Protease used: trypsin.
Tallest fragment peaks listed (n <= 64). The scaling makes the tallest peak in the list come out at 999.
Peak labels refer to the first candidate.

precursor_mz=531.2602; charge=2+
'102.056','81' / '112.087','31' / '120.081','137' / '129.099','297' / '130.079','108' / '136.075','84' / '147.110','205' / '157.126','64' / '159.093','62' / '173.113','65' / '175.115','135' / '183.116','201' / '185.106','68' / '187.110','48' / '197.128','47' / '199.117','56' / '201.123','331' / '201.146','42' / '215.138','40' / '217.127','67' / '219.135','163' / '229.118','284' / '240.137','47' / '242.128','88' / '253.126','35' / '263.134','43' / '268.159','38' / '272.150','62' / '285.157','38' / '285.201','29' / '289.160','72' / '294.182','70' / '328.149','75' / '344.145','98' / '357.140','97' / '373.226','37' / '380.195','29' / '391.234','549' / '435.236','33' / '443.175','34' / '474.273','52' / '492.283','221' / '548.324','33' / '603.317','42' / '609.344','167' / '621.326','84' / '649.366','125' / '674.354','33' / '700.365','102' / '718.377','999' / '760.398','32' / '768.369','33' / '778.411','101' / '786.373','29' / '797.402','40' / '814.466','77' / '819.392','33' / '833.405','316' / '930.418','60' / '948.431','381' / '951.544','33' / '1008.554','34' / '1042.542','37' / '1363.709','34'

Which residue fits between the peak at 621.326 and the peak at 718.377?
Gap: 97.051 | Match: proline (P) | Residue mass: 97.053

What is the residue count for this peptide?
Peptide length = 9 residues.

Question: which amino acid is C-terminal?
Lysine, symbol K.

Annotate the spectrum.
294.18 = y2 +FK; 391.23 = y3 +P; 492.28 = y4 +T; 621.33 = y5 +E; 718.38 = y6 +P; 833.41 = y7 +D; 948.43 = y8 +D; 229.12 = b2 +LD; 344.15 = b3 +D; 373.23 = y3-H2O; 474.27 = y4-H2O; 603.32 = y5-H2O; 700.37 = y6-H2O; 930.42 = y8-H2O; 201.12 = a2; 328.15 = internal PET; 443.18 = internal DPET; 102.06 = Imm-E; 120.08 = Imm-F

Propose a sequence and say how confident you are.
LDDPETPFK
Confidence: almost certain, 99%

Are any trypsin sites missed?
No.

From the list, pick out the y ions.
y2, y3, y4, y5, y6, y7 and y8.

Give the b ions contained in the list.
b2 and b3.

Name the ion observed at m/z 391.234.
Peak m/z 391.234 -> y3: the last 3 residues (PFK), charge 1+.